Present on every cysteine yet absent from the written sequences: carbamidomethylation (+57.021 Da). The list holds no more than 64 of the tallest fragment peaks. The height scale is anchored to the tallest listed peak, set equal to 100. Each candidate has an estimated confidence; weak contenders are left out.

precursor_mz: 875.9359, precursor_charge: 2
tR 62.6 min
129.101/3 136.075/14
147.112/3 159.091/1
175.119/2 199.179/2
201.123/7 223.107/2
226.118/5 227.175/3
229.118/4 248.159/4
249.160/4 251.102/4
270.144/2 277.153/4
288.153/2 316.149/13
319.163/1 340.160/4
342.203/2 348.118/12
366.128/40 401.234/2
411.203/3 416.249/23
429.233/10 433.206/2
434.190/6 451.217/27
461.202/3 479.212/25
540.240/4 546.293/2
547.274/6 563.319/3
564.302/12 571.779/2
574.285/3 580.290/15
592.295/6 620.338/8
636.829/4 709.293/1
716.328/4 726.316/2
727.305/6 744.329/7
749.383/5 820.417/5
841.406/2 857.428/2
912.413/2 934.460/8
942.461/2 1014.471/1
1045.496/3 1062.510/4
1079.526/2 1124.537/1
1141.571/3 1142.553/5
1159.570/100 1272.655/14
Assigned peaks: 147.112: y1 +K, 248.159: y2 +T, 416.249: y4 +PA, 563.319: y5 +F, 620.338: y6 +G, 749.383: y7 +E, 820.417: y8 +A, 934.460: y9 +N, 1062.510: y10 +Q, 1159.570: y11 +P, 580.290: y11(2+), 1272.655: y12 +L, 636.829: y12(2+), 251.102: b2 +YS, 366.128: b3 +D, 479.212: b4 +I, 592.295: b5 +L, 129.101: y1-H2O, 546.293: y5-NH3, 1045.496: y10-NH3, 1142.553: y11-NH3, 571.779: y11-NH3(2+), 348.118: b3-H2O, 461.202: b4-H2O, 574.285: b5-H2O, 223.107: a2, 451.217: a4, 564.302: a5, 199.179: IL-CO internal, 201.123: DI-CO internal, 226.118: PQ internal, 227.175: IL internal, 229.118: DI internal, 270.144: PAT internal, 316.149: SDI internal, 340.160: PQN internal, 342.203: DIL internal, 429.233: SDIL internal, 540.240: PQNAE internal, 136.075: imm(Y)
Best hit: YSDILPQNAEGFPATK
Match confidence: confident
Modifications: none
Molecular formula: C79H119N19O26
Error: -0.1 ppm
Cleavages seen: 13 of 15
Measured neutral mass: 1749.857 Da
Order not shown by the fragments: Y1-S2, P13-A14

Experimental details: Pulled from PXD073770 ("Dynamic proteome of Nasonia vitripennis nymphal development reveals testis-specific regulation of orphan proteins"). Species sampled: Nasonia vitripennis. The protease here was trypsin. The peptides were measured on Q Exactive HF.